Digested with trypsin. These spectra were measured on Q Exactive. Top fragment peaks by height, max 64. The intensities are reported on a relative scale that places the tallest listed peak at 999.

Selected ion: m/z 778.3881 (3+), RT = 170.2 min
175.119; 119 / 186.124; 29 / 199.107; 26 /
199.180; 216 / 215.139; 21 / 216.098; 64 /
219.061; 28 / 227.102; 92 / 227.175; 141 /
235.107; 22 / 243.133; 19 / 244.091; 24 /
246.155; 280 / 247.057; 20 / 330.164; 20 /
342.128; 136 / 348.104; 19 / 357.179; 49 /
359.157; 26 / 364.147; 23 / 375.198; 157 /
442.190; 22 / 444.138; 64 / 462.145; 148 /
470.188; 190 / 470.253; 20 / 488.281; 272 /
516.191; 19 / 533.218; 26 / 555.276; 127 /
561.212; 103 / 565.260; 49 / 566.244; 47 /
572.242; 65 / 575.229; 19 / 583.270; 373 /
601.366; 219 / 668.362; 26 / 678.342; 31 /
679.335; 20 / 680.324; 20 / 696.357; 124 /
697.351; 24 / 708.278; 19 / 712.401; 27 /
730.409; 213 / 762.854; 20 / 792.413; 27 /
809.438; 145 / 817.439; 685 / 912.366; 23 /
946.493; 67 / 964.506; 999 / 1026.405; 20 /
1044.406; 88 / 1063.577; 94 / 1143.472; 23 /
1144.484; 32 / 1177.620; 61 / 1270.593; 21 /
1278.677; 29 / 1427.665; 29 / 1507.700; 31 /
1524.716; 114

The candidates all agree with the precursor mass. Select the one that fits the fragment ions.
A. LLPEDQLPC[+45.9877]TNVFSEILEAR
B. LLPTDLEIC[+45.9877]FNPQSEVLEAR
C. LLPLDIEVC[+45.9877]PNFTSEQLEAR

A, namely LLPEDQLPC[+45.9877]TNVFSEILEAR.

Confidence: firm
What each peak is: 175.119 (y1) | 199.107 (internal-PE-CO) | 199.180 (a2) | 215.139 (internal-EI-CO) | 216.098 (internal-TN) | 219.061 (internal-PC[+45.9877]-CO) | 227.102 (internal-PE) | 227.175 (b2) | 235.107 (internal-FS) | 243.133 (internal-EI) | 244.091 (internal-DQ) | 246.155 (y2) | 247.057 (internal-PC[+45.9877]) | 330.164 (internal-SEI) | 342.128 (internal-PED) | 348.104 (internal-PC[+45.9877]T) | 357.179 (internal-DQL) | 364.147 (internal-FSE) | 375.198 (y3) | 462.145 (internal-PC[+45.9877]TN) | 470.188 (internal-PEDQ) | 488.281 (y4) | 561.212 (internal-PC[+45.9877]TNV) | 583.270 (internal-PEDQL) | 601.366 (y5) | 668.362 (a6) | 678.342 (b6-H2O) | 679.335 (b6-NH3) | 680.324 (internal-PEDQLP) | 696.357 (b6) | 712.401 (y6-H2O) | 730.409 (y6) | 792.413 (b7-NH3) | 809.438 (b7) | 817.439 (y7) | 946.493 (y8-H2O) | 964.506 (y8) | 1063.577 (y9) | 1177.620 (y10) | 1278.677 (y11) | 1427.665 (y12) | 1507.700 (y13-NH3) | 1524.716 (y13)